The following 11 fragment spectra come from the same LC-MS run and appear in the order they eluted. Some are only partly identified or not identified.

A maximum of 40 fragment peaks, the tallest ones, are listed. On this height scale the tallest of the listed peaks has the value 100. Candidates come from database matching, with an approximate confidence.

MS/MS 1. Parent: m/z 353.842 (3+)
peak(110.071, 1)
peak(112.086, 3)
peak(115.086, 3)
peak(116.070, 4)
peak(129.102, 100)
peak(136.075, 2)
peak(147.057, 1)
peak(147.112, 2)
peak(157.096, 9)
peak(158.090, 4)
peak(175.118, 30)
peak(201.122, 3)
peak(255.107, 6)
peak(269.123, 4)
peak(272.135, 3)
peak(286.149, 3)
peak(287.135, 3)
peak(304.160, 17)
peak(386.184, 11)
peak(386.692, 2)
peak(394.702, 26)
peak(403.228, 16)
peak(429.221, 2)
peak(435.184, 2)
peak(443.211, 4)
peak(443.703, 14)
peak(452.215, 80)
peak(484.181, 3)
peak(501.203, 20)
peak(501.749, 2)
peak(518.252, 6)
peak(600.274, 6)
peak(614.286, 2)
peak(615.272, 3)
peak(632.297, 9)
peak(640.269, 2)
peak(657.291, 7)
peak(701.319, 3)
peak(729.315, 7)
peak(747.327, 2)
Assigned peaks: 112.09 -> immonium R-NH3, 129.10 -> a(2), 157.10 -> b(2), 158.09 -> y(1)-NH3, 175.12 -> y(1), 272.14 -> int(DR), 286.15 -> y(2)-H2O, 287.14 -> y(2)-NH3, 304.16 -> y(2), 394.70 -> y(6)++, 403.23 -> y(3), 443.70 -> y(7)-NH3++, 452.22 -> y(7)++, 501.20 -> int(DRND), 501.75 -> y(8)++, 518.25 -> y(4), 614.29 -> y(5)-H2O, 615.27 -> y(5)-NH3, 632.30 -> y(5), 640.27 -> b(6)-NH3, 657.29 -> b(6)
Ranking:
1. GVDRNDVER - 99%
PTMs: none
Share of listed intensity explained: 84%
Backbone bonds with an ion: 8 of 8
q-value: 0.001

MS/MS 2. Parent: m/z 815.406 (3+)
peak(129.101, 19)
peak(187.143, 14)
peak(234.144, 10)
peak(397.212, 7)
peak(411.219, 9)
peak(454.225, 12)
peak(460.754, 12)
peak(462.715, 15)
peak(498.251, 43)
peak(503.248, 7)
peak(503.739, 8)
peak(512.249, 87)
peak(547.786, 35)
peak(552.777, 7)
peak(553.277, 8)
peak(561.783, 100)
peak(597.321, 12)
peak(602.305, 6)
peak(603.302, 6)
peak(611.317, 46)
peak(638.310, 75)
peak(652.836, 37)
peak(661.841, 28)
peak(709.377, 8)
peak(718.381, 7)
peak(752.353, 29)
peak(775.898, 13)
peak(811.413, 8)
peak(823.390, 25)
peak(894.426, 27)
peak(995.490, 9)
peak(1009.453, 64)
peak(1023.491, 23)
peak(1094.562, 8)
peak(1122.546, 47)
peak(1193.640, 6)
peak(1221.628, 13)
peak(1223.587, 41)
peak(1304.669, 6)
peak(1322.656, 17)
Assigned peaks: 129.10 -> y(1)-H2O, 234.14 -> y(2), 454.23 -> y(4), 462.72 -> b(8)++, 503.25 -> b(9)-H2O++, 503.74 -> b(9)-NH3++, 512.25 -> b(9)++, 552.78 -> b(10)-H2O++, 553.28 -> b(10)-H2O++ isotope, 561.78 -> b(10)++, 602.31 -> b(11)-H2O++, 611.32 -> b(11)++, 638.31 -> y(6), 652.84 -> b(12)-H2O++, 661.84 -> b(12)++, 709.38 -> b(13)-H2O++, 718.38 -> b(13)++, 752.35 -> y(7), 775.90 -> b(14)++, 811.41 -> b(15)++, 823.39 -> y(8), 894.43 -> y(9), 995.49 -> a(9), 1009.45 -> y(10), 1023.49 -> b(9), 1221.63 -> b(11), 1223.59 -> y(12), 1304.67 -> b(12)-H2O
Ranking:
1. SDKHRNEGVVVTIDAANPSGYSK - 99%
PTMs: none
Share of listed intensity explained: 77%
Backbone bonds with an ion: 12 of 22
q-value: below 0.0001

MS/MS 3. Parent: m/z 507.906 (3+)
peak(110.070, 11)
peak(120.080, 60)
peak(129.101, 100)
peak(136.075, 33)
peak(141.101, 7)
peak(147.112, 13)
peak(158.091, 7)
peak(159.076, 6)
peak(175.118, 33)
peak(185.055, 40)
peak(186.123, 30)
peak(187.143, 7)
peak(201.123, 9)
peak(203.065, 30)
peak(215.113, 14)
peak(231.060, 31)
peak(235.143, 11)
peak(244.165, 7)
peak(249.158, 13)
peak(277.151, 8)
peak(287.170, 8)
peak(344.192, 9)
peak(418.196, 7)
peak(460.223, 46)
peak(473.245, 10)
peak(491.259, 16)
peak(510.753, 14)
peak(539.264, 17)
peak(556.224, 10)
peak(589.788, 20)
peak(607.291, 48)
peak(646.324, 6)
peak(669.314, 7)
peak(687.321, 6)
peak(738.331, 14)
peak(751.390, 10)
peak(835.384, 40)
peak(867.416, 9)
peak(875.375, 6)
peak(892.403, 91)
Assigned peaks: 120.08 -> immonium F, 158.09 -> y(1)-NH3, 159.08 -> int(TG), 175.12 -> y(1), 186.12 -> int(GK), 203.07 -> a(2), 231.06 -> b(2), 287.17 -> int(TGK), 344.19 -> int(TGKG), 418.20 -> y(7)++, 460.22 -> y(4), 510.75 -> y(9)++, 539.26 -> y(10)++, 589.79 -> y(11)++, 607.29 -> y(5), 646.32 -> y(12)++, 669.31 -> b(7)-H2O, 687.32 -> b(7), 738.33 -> y(6), 835.38 -> y(7), 875.38 -> y(8)-NH3, 892.40 -> y(8)
Ranking:
1. DDLTGKGPMFGNNR - 99%
PTMs: none
Share of listed intensity explained: 62%
Backbone bonds with an ion: 10 of 13
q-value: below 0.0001

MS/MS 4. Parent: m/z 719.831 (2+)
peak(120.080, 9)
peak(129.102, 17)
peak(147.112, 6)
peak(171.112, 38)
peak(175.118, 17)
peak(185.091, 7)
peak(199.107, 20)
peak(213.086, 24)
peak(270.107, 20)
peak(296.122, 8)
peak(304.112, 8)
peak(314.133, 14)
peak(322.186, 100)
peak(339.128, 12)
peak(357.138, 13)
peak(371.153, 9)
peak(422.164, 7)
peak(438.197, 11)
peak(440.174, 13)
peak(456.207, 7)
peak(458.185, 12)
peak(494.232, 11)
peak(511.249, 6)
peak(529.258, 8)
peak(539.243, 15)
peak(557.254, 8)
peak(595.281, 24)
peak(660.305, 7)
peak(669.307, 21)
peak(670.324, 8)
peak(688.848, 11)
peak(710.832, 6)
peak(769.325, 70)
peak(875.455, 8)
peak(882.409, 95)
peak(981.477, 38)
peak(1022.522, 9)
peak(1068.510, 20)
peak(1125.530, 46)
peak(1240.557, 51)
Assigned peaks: 120.08 -> immonium F, 171.11 -> a(2), 175.12 -> y(1), 185.09 -> int(PD-CO), 199.11 -> b(2), 213.09 -> int(PD), 270.11 -> int(PDG), 296.12 -> b(3)-H2O, 314.13 -> b(3), 322.19 -> y(2), 357.14 -> int(PDGS), 371.15 -> b(4), 440.17 -> b(5)-H2O, 456.21 -> int(PDGSV), 458.19 -> b(5), 494.23 -> y(4), 529.26 -> a(6), 539.24 -> b(6)-H2O, 557.25 -> b(6), 595.28 -> y(5), 660.31 -> y(12)-H2O++, 669.31 -> y(12)++, 710.83 -> p-H2O++, 769.33 -> y(6), 882.41 -> y(7), 981.48 -> y(8), 1068.51 -> y(9), 1125.53 -> y(10), 1240.56 -> y(11)
Ranking:
1. TPDGSVLC[+71.0371]TGDFR - 90%

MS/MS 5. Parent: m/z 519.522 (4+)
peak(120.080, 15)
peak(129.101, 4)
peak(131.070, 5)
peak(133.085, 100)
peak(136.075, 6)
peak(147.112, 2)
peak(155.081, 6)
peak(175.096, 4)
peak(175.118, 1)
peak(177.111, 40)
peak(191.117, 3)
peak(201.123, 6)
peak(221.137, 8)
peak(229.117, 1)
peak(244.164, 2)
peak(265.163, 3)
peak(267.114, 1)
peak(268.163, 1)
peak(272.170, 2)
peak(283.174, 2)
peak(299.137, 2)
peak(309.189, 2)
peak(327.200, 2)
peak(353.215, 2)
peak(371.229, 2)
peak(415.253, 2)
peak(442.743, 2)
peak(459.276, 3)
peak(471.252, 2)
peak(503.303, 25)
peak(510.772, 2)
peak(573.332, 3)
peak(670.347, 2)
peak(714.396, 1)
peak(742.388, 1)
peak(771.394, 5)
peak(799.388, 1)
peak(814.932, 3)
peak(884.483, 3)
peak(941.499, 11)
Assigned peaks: 120.08 -> immonium F, 129.10 -> y(1)-H2O, 136.08 -> immonium Y, 147.11 -> y(1), 191.12 -> a(2), 814.93 -> y(15)++
Ranking:
1. FADIGEGLHEGKVAEIYVK - 60%

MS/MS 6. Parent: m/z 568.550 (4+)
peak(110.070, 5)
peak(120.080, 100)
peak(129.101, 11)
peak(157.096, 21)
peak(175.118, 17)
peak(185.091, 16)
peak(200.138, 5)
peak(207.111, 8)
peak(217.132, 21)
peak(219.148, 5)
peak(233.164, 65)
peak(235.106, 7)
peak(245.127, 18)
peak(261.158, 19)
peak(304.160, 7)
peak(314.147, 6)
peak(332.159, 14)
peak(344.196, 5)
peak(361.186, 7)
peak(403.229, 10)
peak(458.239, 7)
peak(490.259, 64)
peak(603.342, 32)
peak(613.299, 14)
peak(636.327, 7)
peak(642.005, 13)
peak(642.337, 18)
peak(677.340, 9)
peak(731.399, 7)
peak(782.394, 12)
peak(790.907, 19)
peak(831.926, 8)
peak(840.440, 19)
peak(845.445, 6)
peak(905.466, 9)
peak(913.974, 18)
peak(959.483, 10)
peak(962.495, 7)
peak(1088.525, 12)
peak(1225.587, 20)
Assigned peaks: 110.07 -> immonium H, 120.08 -> immonium F, 157.10 -> int(SP-CO), 175.12 -> y(1), 185.09 -> int(SP), 207.11 -> int(FS-CO), 217.13 -> int(PF-CO), 233.16 -> a(2), 235.11 -> int(FS), 245.13 -> int(PF), 261.16 -> b(2), 304.16 -> y(2), 314.15 -> int(FSP-H2O), 332.16 -> int(FSP), 344.20 -> int(PFV), 361.19 -> int(FVN), 403.23 -> y(3), 458.24 -> int(PFVN), 490.26 -> y(4), 603.34 -> y(5), 613.30 -> y(10)++, 642.01 -> y(16)+++, 642.34 -> y(16)+++ isotope, 677.34 -> y(11)++, 731.40 -> y(6), 782.39 -> y(13)-NH3++, 790.91 -> y(13)++, 831.93 -> y(14)-NH3++, 840.44 -> y(14)++, 845.45 -> y(7), 905.47 -> y(15)-NH3++, 913.97 -> y(15)++, 959.48 -> y(8), 962.50 -> y(16)++, 1088.53 -> y(9), 1225.59 -> y(10)
Ranking:
1. LFSPFVNIKHENNQISVER - 99%
PTMs: none
Share of listed intensity explained: 96%
Backbone bonds with an ion: 16 of 18
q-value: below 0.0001

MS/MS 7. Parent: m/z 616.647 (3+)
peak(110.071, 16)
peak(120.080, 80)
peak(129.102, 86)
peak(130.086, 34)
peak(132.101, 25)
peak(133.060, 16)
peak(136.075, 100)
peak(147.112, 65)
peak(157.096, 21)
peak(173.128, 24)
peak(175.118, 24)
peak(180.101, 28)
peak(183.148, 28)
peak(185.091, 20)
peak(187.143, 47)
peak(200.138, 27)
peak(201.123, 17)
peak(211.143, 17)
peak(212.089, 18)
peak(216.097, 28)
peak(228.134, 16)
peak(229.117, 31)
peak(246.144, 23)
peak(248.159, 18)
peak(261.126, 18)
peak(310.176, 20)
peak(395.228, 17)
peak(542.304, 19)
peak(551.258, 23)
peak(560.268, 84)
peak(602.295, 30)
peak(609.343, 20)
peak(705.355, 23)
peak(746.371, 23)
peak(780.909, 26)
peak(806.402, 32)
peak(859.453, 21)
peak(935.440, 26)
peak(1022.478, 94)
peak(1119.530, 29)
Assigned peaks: 132.10 -> y(1), 228.13 -> y(2)-H2O, 229.12 -> y(2)-NH3, 246.14 -> y(2), 261.13 -> b(2), 602.30 -> b(10)++, 746.37 -> b(6), 859.45 -> b(7)
Ranking:
1. LM[+15.9949]VKEEISQEATNINI - 90%
PTMs: oxidation on M2
Share of listed intensity explained: 14%
Backbone bonds with an ion: 6 of 15
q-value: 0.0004

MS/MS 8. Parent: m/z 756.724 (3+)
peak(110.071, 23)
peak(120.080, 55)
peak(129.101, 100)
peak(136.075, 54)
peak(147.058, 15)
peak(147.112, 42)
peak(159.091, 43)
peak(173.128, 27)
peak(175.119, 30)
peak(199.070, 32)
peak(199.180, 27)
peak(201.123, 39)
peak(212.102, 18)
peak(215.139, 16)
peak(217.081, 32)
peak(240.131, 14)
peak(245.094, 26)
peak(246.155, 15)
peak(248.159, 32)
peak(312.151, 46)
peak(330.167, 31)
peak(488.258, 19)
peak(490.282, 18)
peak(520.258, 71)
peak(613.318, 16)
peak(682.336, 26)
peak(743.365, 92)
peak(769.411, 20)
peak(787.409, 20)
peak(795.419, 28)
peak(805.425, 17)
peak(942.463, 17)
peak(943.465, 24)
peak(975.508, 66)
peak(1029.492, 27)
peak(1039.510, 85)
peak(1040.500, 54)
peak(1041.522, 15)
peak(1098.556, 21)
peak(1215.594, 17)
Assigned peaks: 120.08 -> immonium F, 129.10 -> y(1)-H2O, 147.11 -> y(1), 199.07 -> b(2)-H2O, 217.08 -> b(2), 248.16 -> y(2), 312.15 -> b(3)-H2O, 330.17 -> b(3), 488.26 -> y(9)-CH4SO++, 520.26 -> y(9)++, 682.34 -> y(6), 795.42 -> y(7), 805.43 -> y(14)++, 942.46 -> y(8), 975.51 -> y(9)-CH4SO, 1039.51 -> y(9), 1098.56 -> b(10)-H2O
Ranking:
1. ESLISEEKVTIPM[+15.9949]LGTFETK - 90%
PTMs: oxidation on M13
Share of listed intensity explained: 53%
Backbone bonds with an ion: 9 of 19
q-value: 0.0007

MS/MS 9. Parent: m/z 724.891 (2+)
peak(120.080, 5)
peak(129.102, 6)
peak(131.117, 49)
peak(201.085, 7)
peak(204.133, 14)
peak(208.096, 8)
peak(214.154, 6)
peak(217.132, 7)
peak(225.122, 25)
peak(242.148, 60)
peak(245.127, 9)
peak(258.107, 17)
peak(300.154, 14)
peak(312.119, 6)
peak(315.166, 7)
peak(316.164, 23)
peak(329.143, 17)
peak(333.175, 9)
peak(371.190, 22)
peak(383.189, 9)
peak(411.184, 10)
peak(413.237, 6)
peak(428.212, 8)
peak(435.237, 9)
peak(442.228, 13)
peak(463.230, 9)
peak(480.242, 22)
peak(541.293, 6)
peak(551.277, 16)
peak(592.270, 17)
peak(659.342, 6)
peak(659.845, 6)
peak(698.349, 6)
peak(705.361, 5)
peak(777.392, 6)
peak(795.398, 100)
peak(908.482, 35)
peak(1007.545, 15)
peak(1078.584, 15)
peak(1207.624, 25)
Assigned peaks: 120.08 -> immonium F, 129.10 -> y(1)-H2O, 201.09 -> int(EA), 204.13 -> y(2), 214.15 -> a(2), 217.13 -> int(PF-CO), 225.12 -> b(2)-NH3, 242.15 -> b(2), 245.13 -> int(PF), 258.11 -> int(QE), 300.15 -> int(EAV), 315.17 -> y(3)-H2O, 316.16 -> int(PFA), 329.14 -> int(QEA), 333.18 -> y(3), 371.19 -> b(3), 413.24 -> int(EAVL), 428.21 -> int(QEAV), 442.23 -> b(4), 463.23 -> int(PFAF), 480.24 -> y(4), 541.29 -> b(5), 551.28 -> y(5), 592.27 -> int(PFAFE), 659.34 -> y(12)-H2O++, 659.85 -> y(12)-H2O++ isotope, 698.35 -> y(6), 777.39 -> y(7)-H2O, 795.40 -> y(7), 908.48 -> y(8), 1007.55 -> y(9), 1078.58 -> y(10), 1207.62 -> y(11)
Ranking:
1. IQEAVLPFAFEGK - 99%
PTMs: none
Share of listed intensity explained: 85%
Backbone bonds with an ion: 10 of 12
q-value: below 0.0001

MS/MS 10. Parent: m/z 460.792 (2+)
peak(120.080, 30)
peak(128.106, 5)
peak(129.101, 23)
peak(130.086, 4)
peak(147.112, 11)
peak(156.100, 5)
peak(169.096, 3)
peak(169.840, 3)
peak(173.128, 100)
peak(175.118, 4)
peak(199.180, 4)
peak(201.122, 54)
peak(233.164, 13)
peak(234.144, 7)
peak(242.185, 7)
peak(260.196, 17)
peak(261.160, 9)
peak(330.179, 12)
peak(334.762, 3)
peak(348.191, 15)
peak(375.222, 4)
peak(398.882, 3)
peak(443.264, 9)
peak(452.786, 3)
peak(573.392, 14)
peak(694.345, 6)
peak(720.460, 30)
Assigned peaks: 120.08 -> immonium F, 129.10 -> y(1)-H2O, 130.09 -> y(1)-NH3, 147.11 -> y(1), 173.13 -> a(2), 201.12 -> b(2), 233.16 -> int(LF-CO), 242.19 -> y(2)-H2O, 260.20 -> y(2), 261.16 -> int(LF), 330.18 -> b(3)-H2O, 348.19 -> b(3), 443.26 -> b(4)-H2O, 573.39 -> y(5), 720.46 -> y(6)
Ranking:
1. SLFISILK - 95%
PTMs: none
Share of listed intensity explained: 87%
Backbone bonds with an ion: 4 of 7
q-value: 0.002

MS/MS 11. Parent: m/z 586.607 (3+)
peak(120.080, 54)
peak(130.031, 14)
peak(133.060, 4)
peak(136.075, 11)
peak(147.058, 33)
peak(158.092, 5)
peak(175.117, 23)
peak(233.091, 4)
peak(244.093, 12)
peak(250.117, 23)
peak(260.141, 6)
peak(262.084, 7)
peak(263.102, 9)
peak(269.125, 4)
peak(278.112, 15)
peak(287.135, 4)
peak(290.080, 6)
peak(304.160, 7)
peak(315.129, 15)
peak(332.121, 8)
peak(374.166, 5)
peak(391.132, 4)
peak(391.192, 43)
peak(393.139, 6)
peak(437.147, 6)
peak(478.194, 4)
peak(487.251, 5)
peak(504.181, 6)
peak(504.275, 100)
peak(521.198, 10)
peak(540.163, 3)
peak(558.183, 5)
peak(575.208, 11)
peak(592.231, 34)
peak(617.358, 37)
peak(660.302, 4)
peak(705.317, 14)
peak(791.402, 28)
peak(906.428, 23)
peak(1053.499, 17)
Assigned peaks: 120.08 -> immonium F, 136.08 -> immonium Y, 158.09 -> y(1)-NH3, 175.12 -> y(1), 244.09 -> int(DQ), 250.12 -> a(2), 262.08 -> int(DC[+71.0371]-CO), 263.10 -> int(FD), 278.11 -> b(2), 287.14 -> y(2)-NH3, 290.08 -> int(DC[+71.0371]), 304.16 -> y(2), 315.13 -> int(DQA), 374.17 -> y(3)-NH3, 391.19 -> y(3), 393.14 -> b(3), 437.15 -> int(FDC[+71.0371]), 478.19 -> int(YDQA), 487.25 -> y(4)-NH3, 504.28 -> y(4), 521.20 -> b(4), 575.21 -> b(5)-NH3, 592.23 -> b(5), 617.36 -> y(5), 705.32 -> b(6), 791.40 -> y(6), 906.43 -> y(7), 1053.50 -> y(8)
Ranking:
1. NYDQAIFDC[+71.0371]ILSER - 90%

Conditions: Digestion was done with trypsin. Instrument: Orbitrap Exploris 480, HCD.